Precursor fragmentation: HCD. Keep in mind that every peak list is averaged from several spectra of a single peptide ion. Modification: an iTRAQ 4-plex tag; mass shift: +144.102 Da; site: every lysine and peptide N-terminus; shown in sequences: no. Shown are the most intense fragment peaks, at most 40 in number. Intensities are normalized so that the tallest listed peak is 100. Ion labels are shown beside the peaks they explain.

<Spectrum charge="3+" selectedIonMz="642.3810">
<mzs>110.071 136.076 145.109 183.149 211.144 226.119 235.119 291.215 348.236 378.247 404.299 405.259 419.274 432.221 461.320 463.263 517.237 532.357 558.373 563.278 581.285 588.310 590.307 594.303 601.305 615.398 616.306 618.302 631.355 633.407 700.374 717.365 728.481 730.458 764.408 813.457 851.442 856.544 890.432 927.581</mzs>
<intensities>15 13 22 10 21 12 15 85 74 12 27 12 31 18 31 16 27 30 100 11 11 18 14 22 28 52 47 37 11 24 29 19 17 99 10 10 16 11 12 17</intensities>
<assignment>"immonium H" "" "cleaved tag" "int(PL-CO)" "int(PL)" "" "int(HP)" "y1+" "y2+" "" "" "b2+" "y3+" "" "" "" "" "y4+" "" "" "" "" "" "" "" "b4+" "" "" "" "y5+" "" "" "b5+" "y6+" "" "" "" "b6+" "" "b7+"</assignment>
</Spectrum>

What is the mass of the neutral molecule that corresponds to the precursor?
It comes to 1924.121 Da, via (m/z − 1.00728) × 3.

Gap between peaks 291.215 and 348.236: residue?
With a residue mass of 57.021, glycine (G) matches the gap of 57.021.

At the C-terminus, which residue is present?
Lysine (K).

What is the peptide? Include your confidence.
LFPLIQAMHPTLAGK [confident]

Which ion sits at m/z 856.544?
At m/z 856.544 the ion is b6+, which denotes the first 6 residues (LFPLIQ), charge 1+.

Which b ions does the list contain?
b2, b4, b5, b6 and b7.